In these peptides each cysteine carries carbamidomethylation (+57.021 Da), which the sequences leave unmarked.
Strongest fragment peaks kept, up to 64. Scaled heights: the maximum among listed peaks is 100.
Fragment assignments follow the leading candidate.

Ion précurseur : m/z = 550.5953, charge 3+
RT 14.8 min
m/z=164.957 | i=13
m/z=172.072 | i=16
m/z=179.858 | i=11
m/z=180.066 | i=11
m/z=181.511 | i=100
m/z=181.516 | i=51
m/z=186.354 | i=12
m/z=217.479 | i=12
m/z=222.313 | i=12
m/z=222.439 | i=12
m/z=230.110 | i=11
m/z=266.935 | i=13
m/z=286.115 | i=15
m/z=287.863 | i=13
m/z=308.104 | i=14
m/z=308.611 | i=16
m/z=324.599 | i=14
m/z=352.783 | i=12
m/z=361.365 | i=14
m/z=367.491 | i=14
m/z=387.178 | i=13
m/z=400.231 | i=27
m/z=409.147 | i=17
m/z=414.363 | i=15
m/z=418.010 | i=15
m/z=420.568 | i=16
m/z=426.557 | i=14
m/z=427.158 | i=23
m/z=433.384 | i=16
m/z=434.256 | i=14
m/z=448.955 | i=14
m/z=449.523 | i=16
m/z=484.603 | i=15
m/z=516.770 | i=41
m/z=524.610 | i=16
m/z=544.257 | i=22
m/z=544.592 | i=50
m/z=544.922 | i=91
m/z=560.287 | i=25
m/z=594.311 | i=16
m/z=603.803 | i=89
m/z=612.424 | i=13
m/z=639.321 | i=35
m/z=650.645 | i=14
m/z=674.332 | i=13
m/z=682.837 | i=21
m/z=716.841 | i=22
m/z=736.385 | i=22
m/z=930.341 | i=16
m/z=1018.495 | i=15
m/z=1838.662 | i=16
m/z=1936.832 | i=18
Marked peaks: b3+ (172.072), b4+ (286.115), y4+ (400.231), b6-NH3+ (427.158), y11++ (516.770), p-H2O+++ (544.592), p-NH3+++ (544.922), y12++ (560.287), y6+ (594.311), y13++ (603.803), y14++ (639.321), y15++ (682.837), y8+ (736.385)
Sequences that fit:
  GGGNSASSPAQAAGHPGAR (confidence 0.99)
Calculated mass: 1648.7666 Da
Share of listed intensity explained: 41%
Protein match: Phosphodiesterase (CHLRE_02g143500v5, A0A2K3E451)
Measured neutral mass: 1648.764 Da

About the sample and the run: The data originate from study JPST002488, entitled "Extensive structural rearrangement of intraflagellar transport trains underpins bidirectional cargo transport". Taxon: Chlamydomonas reinhardtii. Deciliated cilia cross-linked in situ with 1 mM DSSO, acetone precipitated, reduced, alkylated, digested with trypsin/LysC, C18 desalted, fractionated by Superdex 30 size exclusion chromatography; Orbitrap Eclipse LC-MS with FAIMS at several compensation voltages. Proteolytic enzyme: trypsin. Instrument = Orbitrap Eclipse.